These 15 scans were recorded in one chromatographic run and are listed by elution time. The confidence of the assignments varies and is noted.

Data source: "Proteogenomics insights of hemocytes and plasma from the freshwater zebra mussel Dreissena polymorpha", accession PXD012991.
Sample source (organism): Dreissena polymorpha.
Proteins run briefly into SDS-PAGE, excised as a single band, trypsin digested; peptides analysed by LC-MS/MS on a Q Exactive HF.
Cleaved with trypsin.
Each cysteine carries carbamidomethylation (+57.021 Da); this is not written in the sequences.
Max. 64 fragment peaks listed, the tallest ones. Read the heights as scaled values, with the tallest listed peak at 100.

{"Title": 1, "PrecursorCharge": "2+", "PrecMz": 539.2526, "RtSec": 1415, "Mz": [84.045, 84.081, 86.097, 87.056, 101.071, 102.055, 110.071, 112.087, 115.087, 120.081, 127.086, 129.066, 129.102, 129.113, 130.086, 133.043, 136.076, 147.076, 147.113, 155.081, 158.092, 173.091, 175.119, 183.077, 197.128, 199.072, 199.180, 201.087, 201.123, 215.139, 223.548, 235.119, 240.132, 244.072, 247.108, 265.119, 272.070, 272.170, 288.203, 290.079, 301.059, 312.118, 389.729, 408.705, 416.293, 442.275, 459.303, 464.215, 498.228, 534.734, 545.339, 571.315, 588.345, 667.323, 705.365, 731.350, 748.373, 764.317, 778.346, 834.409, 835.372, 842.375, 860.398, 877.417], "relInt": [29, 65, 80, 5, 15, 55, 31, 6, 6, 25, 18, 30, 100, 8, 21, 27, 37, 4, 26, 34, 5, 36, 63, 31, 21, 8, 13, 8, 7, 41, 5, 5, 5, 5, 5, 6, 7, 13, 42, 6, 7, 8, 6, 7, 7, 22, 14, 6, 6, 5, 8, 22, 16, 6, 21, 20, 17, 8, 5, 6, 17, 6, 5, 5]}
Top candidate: EAECEK[Carbamyl]LR
How sure: probable, 90%
Monoisotopic mass: 1076.4921 Da
Intensity explained: 43%
Neutral mass: 1076.491 Da
Residues whose order the peaks leave open: E1-A2
Interpreted peaks:
175.119,y1
288.203,y2
459.303,y3
588.345,y4
748.373,y5
877.417,y6
201.087,b2
158.092,y1-NH3
442.275,y3-NH3
571.315,y4-NH3
731.350,y5-NH3
860.398,y6-NH3
183.077,b2-H2O
312.118,b3-H2O
102.055,a1
173.091,a2
84.045,imm. E-H2O
86.097,imm. L/I
112.087,imm. R-NH3
129.113,imm. R
133.043,imm. C(cam)

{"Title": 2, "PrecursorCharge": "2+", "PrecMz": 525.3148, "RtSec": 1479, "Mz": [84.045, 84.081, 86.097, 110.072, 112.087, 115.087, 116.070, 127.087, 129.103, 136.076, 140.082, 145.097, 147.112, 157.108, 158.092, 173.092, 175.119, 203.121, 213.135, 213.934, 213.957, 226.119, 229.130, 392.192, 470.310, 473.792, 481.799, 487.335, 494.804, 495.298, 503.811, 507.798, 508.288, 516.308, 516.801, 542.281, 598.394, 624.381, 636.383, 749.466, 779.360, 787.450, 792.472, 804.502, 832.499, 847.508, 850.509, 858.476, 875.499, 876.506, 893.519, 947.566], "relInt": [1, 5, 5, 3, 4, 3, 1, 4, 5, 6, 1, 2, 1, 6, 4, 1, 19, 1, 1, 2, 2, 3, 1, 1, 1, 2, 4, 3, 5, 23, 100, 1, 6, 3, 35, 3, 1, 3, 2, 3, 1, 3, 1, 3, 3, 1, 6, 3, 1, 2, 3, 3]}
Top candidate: RTLVK[Carbamyl]YAR
How sure: probable, 85%
Competing matches: other (outside chance, 15%)
Monoisotopic mass: 1048.6142 Da
Intensity explained: 32%
Neutral mass: 1048.615 Da
Residues whose order the peaks leave open: L3-V4, K5-A7
Interpreted peaks:
175.119,y1
792.472,y6
893.519,y7
470.310,b4
157.108,y1-H2O
158.092,y1-NH3
229.130,y2-NH3
392.192,y3-NH3
624.381,b5-NH3
787.450,b6-NH3
858.476,b7-NH3
516.308,precursor-H2O++
516.801,precursor-NH3++
86.097,imm. L/I
112.087,imm. R-NH3
136.076,imm. Y

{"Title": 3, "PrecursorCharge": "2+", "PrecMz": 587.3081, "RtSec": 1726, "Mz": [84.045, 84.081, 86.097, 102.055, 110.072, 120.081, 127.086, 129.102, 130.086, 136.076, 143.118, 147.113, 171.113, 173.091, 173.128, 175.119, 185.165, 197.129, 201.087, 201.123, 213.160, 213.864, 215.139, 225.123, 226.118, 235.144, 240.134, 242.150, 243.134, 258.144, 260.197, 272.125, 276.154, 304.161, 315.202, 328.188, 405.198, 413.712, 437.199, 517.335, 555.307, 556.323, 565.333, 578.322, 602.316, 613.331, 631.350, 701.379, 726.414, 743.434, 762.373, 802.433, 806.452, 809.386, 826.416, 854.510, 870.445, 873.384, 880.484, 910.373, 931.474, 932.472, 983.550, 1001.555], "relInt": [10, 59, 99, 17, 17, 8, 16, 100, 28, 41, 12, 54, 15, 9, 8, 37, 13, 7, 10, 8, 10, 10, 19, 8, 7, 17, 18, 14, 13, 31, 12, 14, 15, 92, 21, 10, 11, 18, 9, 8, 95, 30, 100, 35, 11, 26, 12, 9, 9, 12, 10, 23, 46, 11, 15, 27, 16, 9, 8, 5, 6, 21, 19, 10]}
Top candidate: QIAK[Carbamyl]EDDALK
How sure: uncertain, 40%
Competing matches: EAAVTVEASPAK selected as M+1 (outside chance, 30%); other (outside chance, 30%)
Neutral mass: 1172.602 Da
Interpreted peaks (best match):
147.113,y1
260.197,y2
932.472,y8
242.150,b2
613.331,b5
129.102,y1-H2O
130.086,y1-NH3
225.123,b2-NH3
84.045,imm. E-H2O
84.081,imm. K-NH3
86.097,imm. L/I
102.055,imm. E

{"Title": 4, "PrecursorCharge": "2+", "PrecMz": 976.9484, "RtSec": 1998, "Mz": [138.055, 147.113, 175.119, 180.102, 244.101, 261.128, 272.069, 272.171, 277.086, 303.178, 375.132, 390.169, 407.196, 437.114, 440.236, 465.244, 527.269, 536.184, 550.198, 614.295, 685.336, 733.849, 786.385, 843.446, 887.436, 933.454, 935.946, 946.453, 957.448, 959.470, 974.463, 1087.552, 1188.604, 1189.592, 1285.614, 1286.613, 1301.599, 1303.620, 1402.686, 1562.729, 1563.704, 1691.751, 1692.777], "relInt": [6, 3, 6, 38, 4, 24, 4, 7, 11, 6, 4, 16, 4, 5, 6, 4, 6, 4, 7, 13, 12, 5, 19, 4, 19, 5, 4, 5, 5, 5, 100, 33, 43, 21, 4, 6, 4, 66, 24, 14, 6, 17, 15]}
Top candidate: IM[Oxidation]ECVDTISTTASSHQR selected as M+1
How sure: secure, 99%
Monoisotopic mass: 1950.8775 Da
Intensity explained: 77%
Neutral mass: 1951.882 Da (M+1 peak)
Residues whose order the peaks leave open: I1-M2
Interpreted peaks:
175.119,y1
303.178,y2
440.236,y3
527.269,y4
614.295,y5
685.336,y6
786.385,y7
887.436,y8
974.463,y9
1087.552,y10
1188.604,y11
1303.620,y12
1402.686,y13
1562.729,y14
1691.751,y15
261.128,b2
390.169,b3
550.198,b4
957.448,y9-NH3
1285.614,y12-H2O
1286.613,y12-NH3
277.086,int(M[Oxidation]E)
375.132,int(CVD)
437.114,int(M[Oxidation]EC)
536.184,int(M[Oxidation]ECV)

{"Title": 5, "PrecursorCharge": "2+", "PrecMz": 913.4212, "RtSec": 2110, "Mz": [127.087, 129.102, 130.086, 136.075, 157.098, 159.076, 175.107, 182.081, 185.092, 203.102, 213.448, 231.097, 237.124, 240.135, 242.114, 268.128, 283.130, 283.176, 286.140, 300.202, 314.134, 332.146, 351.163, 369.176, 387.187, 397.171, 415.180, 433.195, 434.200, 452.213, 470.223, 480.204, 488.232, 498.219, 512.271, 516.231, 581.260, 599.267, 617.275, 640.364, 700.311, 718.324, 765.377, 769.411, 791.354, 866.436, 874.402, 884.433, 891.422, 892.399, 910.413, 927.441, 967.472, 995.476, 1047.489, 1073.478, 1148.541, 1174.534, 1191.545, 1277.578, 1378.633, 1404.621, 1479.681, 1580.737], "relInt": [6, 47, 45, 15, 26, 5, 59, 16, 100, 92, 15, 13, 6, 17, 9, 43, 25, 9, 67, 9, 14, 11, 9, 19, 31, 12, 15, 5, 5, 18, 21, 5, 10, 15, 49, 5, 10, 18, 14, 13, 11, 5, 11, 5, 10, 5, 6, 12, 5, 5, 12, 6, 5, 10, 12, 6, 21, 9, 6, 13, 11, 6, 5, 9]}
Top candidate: none found
Neutral mass: 1824.828 Da

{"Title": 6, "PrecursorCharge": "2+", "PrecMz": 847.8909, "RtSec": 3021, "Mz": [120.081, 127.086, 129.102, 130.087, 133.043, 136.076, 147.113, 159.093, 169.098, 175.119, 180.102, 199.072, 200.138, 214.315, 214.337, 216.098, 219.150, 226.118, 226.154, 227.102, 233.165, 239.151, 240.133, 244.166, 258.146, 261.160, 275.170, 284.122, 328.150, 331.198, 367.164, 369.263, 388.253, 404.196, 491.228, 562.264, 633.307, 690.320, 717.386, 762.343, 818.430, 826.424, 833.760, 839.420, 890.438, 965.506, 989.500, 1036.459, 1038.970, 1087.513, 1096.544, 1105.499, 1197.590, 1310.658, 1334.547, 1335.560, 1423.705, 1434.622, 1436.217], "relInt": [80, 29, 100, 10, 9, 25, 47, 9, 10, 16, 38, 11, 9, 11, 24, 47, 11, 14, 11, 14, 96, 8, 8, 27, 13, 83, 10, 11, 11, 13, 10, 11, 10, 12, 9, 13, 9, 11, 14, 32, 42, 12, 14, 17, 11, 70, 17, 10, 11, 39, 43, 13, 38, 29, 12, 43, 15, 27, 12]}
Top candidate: IFVDDENVEAASCPK selected as M+1
How sure: secure, 98%
Monoisotopic mass: 1692.7665 Da
Intensity explained: 42%
Neutral mass: 1693.767 Da (M+1 peak)
Residues whose order the peaks leave open: I1-F2, D4-V8
Interpreted peaks:
147.113,y1
244.166,y2
404.196,y3
491.228,y4
562.264,y5
633.307,y6
762.343,y7
1334.547,y12
261.160,b2
129.102,y1-H2O
130.087,y1-NH3
226.154,y2-H2O
233.165,a2
120.081,imm. F
133.043,imm. C(cam)
1335.560,y12 iso1

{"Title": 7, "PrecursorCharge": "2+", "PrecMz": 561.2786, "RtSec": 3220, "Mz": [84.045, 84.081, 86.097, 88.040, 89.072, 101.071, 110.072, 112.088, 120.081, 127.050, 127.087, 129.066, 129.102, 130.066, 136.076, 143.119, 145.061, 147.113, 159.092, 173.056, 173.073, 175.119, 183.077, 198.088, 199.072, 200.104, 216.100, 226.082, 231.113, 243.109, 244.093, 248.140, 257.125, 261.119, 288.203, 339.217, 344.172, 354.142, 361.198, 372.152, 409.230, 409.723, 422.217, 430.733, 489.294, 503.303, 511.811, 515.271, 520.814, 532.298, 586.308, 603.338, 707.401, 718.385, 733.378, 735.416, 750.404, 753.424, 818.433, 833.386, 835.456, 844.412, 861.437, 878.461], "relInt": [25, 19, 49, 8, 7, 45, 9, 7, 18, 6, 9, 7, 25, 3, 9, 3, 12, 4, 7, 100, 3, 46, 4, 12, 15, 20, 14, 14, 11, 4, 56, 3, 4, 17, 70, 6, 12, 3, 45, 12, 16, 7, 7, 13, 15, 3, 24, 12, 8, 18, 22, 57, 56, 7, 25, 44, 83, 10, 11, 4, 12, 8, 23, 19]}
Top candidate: DGAQFAK[Carbamyl]WR
How sure: probable, 90%
Monoisotopic mass: 1120.5414 Da
Intensity explained: 57%
Neutral mass: 1120.543 Da
Residues whose order the peaks leave open: D1-G2
Interpreted peaks:
175.119,y1
361.198,y2
532.298,y3
603.338,y4
750.404,y5
878.461,y6
173.056,b2
244.093,b3
372.152,b4
344.172,y2-NH3
515.271,y3-NH3
586.308,y4-NH3
733.378,y5-NH3
861.437,y6-NH3
226.082,b3-H2O
354.142,b4-H2O
88.040,a1
145.061,a2
216.100,a3
129.066,int(GA)
200.104,int(AQ)
257.125,int(GAQ)
84.045,imm. Q-NH3
101.071,imm. Q
112.088,imm. R-NH3
120.081,imm. F
159.092,imm. W

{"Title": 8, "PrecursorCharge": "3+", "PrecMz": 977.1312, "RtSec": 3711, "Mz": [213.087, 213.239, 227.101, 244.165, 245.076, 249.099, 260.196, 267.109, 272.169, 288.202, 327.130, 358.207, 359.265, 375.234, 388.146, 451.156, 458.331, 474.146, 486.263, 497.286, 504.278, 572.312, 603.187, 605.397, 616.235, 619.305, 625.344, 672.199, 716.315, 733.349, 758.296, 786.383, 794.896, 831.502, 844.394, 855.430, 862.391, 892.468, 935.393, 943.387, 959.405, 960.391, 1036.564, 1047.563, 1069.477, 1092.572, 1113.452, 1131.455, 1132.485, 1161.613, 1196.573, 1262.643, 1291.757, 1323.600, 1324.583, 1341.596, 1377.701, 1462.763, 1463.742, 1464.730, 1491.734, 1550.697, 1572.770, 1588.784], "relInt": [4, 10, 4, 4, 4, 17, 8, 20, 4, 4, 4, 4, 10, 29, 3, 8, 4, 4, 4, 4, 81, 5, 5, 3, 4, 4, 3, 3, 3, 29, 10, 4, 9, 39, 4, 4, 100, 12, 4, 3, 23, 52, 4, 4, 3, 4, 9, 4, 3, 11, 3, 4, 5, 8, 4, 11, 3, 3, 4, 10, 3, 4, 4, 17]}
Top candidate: EHSDFKN[Deamidated]GNTPLPDNTNTDPEFVVLK
How sure: favoured, 70%
Competing matches: EHSDFKNGN[Deamidated]TPLPDNTNTDPEFVVLK (outside chance, 20%)
Neutral mass: 2928.372 Da
Interpreted peaks (best match):
260.196,y2
359.265,y3
458.331,y4
605.397,y5
831.502,y7
1047.563,y9
1161.613,y10
1262.643,y11
1491.734,y13
1588.784,y14
794.896,y14++
267.109,b2
616.235,b5
1131.455,b10
1341.596,b12
572.312,y10-H2O++
786.383,y14-NH3++
249.099,b2-H2O
451.156,b4-H2O
1113.452,b10-H2O
1323.600,b12-H2O
1324.583,b12-NH3
327.130,int(PDN)
388.146,int(N[Deamidated]GNT)

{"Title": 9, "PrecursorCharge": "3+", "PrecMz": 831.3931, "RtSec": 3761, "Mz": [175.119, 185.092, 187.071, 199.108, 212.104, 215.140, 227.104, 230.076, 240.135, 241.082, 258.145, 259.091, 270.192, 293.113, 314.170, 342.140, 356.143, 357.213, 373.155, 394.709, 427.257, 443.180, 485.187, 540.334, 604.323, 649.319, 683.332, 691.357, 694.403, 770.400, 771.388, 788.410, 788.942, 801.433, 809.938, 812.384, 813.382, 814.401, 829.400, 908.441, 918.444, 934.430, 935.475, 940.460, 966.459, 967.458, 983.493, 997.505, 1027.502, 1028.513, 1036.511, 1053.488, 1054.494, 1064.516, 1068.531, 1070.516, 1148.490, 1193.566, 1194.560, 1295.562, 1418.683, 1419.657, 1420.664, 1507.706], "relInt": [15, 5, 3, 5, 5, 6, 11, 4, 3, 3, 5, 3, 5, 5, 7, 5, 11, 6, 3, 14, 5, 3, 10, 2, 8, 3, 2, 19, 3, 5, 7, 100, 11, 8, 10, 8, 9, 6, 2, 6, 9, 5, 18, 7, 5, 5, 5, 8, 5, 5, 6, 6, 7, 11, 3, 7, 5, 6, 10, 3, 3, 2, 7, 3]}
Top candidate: RLPGVGNSTDAQFDDPNYYSFK selected as M+1
How sure: probable, 85%
Competing matches: other (outside chance, 15%)
Monoisotopic mass: 2490.1452 Da
Intensity explained: 10%
Neutral mass: 2491.157 Da (M+1 peak)
Residues whose order the peaks leave open: R1-L2, P3-N7, S8-D10, P16-K22
Interpreted peaks:
918.444,y7
1148.490,y9
1295.562,y10
270.192,b2
694.403,b7
997.505,b10
1068.531,b11
175.119,b3-H2O++

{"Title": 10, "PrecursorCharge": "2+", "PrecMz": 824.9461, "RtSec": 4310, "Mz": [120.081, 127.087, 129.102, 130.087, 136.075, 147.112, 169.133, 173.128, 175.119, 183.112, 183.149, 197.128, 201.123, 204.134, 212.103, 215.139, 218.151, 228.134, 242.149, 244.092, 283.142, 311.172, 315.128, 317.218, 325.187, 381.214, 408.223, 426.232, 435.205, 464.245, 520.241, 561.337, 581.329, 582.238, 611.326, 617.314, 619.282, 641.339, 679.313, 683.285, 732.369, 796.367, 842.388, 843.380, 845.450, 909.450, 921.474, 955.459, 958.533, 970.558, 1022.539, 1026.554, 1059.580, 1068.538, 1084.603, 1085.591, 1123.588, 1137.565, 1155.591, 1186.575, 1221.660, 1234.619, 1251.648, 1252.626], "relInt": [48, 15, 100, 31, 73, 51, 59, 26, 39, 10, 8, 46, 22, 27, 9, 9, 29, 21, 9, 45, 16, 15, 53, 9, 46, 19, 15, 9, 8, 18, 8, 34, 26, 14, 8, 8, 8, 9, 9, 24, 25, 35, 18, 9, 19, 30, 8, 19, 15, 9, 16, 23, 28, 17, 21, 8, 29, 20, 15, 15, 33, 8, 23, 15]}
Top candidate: SLPVQTLILTM[Oxidation]GCAK selected as M+1
How sure: secure, 99%
Monoisotopic mass: 1646.8736 Da
Intensity explained: 38%
Neutral mass: 1647.878 Da (M+1 peak)
Residues whose order the peaks leave open: S1-L2, P3-V4, G12-C13
Interpreted peaks:
147.112,y1
218.151,y2
435.205,y4
582.238,y5
683.285,y6
796.367,y7
909.450,y8
1022.539,y9
1123.588,y10
1251.648,y11
201.123,b2
129.102,y1-H2O
130.087,y1-NH3
732.369,y7-CH4SO
845.450,y8-CH4SO
1234.619,y11-NH3
617.314,y11-H2O++
183.112,b2-H2O
173.128,a2
325.187,int(PVQ)
426.232,int(PVQT)

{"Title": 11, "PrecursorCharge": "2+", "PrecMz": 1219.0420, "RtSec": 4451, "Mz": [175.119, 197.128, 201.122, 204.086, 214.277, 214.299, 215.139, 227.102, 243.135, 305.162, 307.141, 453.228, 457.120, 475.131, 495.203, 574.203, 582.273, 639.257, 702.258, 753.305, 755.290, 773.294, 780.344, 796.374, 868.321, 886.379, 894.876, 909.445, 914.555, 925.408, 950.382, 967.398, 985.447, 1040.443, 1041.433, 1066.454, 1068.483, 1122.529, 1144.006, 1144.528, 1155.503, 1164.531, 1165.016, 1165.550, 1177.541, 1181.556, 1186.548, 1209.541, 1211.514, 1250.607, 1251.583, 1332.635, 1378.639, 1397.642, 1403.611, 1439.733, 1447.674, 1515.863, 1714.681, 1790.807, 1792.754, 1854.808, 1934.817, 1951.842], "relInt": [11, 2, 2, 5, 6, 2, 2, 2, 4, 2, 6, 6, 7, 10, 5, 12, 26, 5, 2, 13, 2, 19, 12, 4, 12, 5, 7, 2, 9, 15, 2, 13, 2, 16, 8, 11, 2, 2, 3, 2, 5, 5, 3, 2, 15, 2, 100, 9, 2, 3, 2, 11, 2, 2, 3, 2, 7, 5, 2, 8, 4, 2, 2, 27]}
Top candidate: ELLTTM[Oxidation]GDRFTDDEVDEMFR selected as M+1
How sure: probable, 90%
Monoisotopic mass: 2435.0621 Da
Intensity explained: 45%
Neutral mass: 2436.069 Da (M+1 peak)
Residues whose order the peaks leave open: E1-L2, L3-D8, R9-D12, V15-D16, M18-F19
Interpreted peaks:
175.119,y1
453.228,y3
582.273,y4
796.374,y6
925.408,y7
1040.443,y8
780.344,y12++
243.135,b2
1854.808,b16
305.162,y2-NH3
1378.639,b12-H2O
1447.674,b13-CH4SO
1790.807,b16-CH4SO
215.139,a2
1186.548,precursor-CH4SO++
1209.541,precursor-H2O++

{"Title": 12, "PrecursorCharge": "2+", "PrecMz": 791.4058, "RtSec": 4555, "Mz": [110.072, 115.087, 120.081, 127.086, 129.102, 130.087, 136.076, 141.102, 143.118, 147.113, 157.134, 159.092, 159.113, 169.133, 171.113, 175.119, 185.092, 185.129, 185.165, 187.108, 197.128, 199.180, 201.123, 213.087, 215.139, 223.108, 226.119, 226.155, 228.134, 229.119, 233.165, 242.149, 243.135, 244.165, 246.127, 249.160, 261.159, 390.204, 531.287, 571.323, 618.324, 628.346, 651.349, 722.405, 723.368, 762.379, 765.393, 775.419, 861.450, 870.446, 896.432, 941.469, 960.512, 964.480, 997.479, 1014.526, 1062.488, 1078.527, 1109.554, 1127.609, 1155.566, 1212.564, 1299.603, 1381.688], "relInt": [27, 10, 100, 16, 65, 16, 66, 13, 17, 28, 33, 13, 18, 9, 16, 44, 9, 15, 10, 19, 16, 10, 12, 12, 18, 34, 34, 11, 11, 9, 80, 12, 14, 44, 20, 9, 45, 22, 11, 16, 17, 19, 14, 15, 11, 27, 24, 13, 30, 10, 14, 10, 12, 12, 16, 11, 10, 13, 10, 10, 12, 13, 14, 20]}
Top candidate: FLELN[Deamidated]NQAFM[Oxidation]LPK
How sure: favoured, 80%
Competing matches: FLELNNQAFM[Oxidation]LPK selected as M+1 (outside chance, 10%)
Neutral mass: 1580.797 Da
Interpreted peaks (best match):
147.113,y1
244.165,y2
651.349,y5
964.480,y8
261.159,b2
390.204,b3
618.324,b5
1078.527,b9
129.102,y1-H2O
130.087,y1-NH3
226.155,y2-H2O
1062.488,y9-NH3
233.165,a2
120.081,imm. F

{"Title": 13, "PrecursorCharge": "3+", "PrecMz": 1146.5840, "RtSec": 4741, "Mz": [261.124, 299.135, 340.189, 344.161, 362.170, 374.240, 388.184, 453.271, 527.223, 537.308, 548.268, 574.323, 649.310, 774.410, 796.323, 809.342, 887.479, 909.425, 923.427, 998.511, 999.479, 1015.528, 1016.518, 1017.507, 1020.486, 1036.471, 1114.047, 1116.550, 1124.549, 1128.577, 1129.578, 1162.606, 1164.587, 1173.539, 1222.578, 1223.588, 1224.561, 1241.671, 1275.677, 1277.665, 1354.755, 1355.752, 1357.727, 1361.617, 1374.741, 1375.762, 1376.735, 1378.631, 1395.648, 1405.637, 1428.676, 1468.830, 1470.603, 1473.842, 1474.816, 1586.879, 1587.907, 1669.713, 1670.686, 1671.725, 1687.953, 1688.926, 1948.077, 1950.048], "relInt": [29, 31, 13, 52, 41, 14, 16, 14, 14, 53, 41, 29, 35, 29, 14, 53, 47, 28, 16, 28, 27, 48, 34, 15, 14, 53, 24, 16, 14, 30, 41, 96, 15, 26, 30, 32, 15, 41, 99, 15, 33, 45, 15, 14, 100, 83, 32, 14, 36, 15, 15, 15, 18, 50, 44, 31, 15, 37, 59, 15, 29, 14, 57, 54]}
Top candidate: STQAGGNQSIQSGGSQPYTLVVLFQNHVYNLK selected as M+2
How sure: favoured, 80%
Competing matches: other (outside chance, 20%)
Neutral mass: 3436.730 Da (M+2 peak)
Interpreted peaks:
374.240,y3
537.308,y4
887.479,y7
1015.528,y8
1162.606,y9
1275.677,y10
1374.741,y11
1473.842,y12
1586.879,y13
1687.953,y14
1948.077,y16
388.184,b4
998.511,y8-NH3
1357.727,y11-NH3
299.135,b3-H2O
344.161,int(PYT-H2O)
362.170,int(PYT)
574.323,int(PYTLV)

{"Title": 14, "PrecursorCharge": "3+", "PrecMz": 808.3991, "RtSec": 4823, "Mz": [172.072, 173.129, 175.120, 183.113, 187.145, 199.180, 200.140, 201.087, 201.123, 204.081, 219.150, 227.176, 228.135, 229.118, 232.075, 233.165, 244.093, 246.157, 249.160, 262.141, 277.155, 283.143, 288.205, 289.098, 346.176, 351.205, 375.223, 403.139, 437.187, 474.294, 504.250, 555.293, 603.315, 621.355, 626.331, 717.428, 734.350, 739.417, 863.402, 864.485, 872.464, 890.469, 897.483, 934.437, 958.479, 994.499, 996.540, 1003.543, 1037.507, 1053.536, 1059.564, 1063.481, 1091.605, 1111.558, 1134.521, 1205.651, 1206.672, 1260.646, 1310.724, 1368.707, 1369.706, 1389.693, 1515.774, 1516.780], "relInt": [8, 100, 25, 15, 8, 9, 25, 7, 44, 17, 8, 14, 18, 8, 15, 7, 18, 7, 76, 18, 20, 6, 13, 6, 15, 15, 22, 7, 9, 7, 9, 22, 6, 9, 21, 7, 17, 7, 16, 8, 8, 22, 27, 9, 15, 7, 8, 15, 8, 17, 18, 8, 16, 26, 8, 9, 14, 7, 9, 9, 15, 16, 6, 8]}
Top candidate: YLCAGNLDFYNNLDKFVLDK selected as M+1
How sure: favoured, 80%
Competing matches: YLCAGN[Deamidated]LDFYNNLDKFVLDK (outside chance, 15%)
Neutral mass: 2422.175 Da (M+1 peak)
Interpreted peaks (best match):
262.141,y2
375.223,y3
474.294,y4
621.355,y5
864.485,y7
1091.605,y9
1205.651,y10
1368.707,y11
1515.774,y12
872.464,y14++
277.155,b2
437.187,b3
249.160,a2
289.098,int(CAG)
403.139,int(CAGN)
1369.706,y11 iso1
1516.780,y12 iso1

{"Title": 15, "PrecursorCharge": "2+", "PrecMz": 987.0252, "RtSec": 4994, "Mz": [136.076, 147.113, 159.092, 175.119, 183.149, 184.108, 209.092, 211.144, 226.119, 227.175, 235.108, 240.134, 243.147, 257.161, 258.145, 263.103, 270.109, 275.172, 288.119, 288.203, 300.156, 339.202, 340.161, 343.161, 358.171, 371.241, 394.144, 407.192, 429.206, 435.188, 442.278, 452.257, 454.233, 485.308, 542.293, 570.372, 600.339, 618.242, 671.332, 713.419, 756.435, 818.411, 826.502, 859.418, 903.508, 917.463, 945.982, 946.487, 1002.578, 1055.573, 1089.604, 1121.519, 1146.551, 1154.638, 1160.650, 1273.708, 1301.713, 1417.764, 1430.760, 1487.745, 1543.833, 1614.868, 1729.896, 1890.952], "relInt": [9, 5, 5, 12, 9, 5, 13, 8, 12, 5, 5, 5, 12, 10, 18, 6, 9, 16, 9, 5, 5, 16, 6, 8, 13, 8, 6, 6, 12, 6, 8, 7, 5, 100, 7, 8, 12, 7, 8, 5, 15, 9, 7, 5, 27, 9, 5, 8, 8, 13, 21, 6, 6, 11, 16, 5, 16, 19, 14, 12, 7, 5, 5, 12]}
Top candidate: NKDALEFVNDLLDPLQK selected as M+1
How sure: secure, 99%
Monoisotopic mass: 1971.0313 Da
Intensity explained: 59%
Neutral mass: 1972.036 Da (M+1 peak)
Residues whose order the peaks leave open: N1-K2, N9-D10, P14-L15
Interpreted peaks:
147.113,y1
275.172,y2
485.308,y4
600.339,y5
713.419,y6
826.502,y7
1055.573,y9
1154.638,y10
1301.713,y11
1430.760,y12
1543.833,y13
1614.868,y14
1729.896,y15
243.147,b2
358.171,b3
429.206,b4
542.293,b5
671.332,b6
818.411,b7
917.463,b8
1146.551,b10
1487.745,b13
257.161,y2-H2O
258.145,y2-NH3
226.119,b2-NH3
340.161,b3-H2O
183.149,int(PL-CO)
211.144,int(PL)
227.175,int(LL)
300.156,int(DAL)
339.202,int(PLQ)
343.161,int(NDL)
454.233,int(DPLQ)